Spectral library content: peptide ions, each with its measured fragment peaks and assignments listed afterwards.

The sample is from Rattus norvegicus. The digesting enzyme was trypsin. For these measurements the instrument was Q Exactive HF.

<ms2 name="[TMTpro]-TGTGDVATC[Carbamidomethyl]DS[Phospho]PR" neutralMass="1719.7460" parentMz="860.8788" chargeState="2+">
<mzs>136.062 152.057 175.119 230.170 255.145 272.171 305.214 324.167 341.193 348.256 354.222 359.203 406.261 439.169 439.193 456.220 507.255 564.330 569.314 616.250 666.366 717.300 736.379 745.396 763.419 766.386 788.337 789.877 835.447 842.451 843.450 851.873 887.402 905.416 906.484 917.538 985.384 1007.532 1014.589 1059.450 1167.561 1217.522 1282.588 1318.568 1351.609 1369.620 1393.610 1421.617 1423.632 1444.618 1447.633 1462.639 1465.649 1467.657 1480.650 1483.658 1485.663 1492.644 1560.609 1564.630 1604.760 1622.774 1640.783 1818.971</mzs>
<intensities>2 2 8 4 4 43 2 2 9 5 2 3 6 3 2 2 2 2 1 1 11 2 15 3 26 1 2 2 7 3 3 3 12 2 6 2 2 3 2 1 2 5 4 2 8 2 3 1 2 5 10 28 14 34 4 2 6 2 2 4 11 100 24 1</intensities>
<ion>"" "" "y1" "" "y2-NH3" "y2" "whole tag" "" "y3-H3PO4" "" "" "" "b1" "y3" "" "y4-H3PO4" "" "b3" "" "y5-H3PO4" "" "y6-H3PO4" "b5" "" "" "" "y7-H3PO4" "" "b6" "" "" "precursor-H2O++" "y8-H3PO4" "" "b7" "" "y8" "b8" "" "y10-H3PO4" "b9" "y12-H3PO4" "b10" "" "b11-H3PO4" "" "" "" "" "" "" "" "" "" "" "" "" "" "" "" "" "" "" ""</ion>
</ms2>
Posterior probability: 99%

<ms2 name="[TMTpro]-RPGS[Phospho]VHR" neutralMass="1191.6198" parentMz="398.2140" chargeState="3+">
<mzs>110.071 112.087 113.071 115.086 116.071 157.108 158.092 175.119 231.161 240.638 252.145 294.170 295.151 304.190 305.214 306.197 308.198 312.178 317.674 322.241 337.717 345.544 345.871 359.551 387.251 401.248 411.246 419.294 444.289 455.780 460.776 461.253 468.261 468.765 469.263 469.287 469.768 478.267 479.774 537.289 617.314 634.342 652.352 684.410 737.424 755.484 765.419 783.479 795.417 847.462 892.543 916.486 922.505 933.513 939.529 951.524 953.527 966.521 968.528 985.540 1052.626 1077.623 1094.649 1112.659</mzs>
<intensities>32 15 6 11 6 4 9 69 15 3 3 3 3 3 5 3 4 7 10 3 3 4 6 7 5 3 7 3 15 5 11 5 7 9 14 3 17 20 6 8 3 44 13 16 4 11 6 10 11 2 17 3 9 19 48 5 7 4 6 3 8 14 100 82</intensities>
<ion>"imm H" "imm R-NH3" "" "" "" "y1-H2O" "y1-NH3" "y1" "b1++" "y4-H3PO4++" "" "y2-H2O" "y2-NH3" "" "whole tag" "" "b3++" "y2" "y6-H3PO4++" "" "" "" "" "" "" "" "y3" "" "" "" "b6-H3PO4++" "" "" "" "" "" "" "" "" "y5-H3PO4" "" "y6-H3PO4" "" "b4-H3PO4" "" "" "" "b5-H3PO4" "" "" "" "" "" "" "" "" "" "" "" "" "" "" "" ""</ion>
</ms2>
Posterior probability: 99%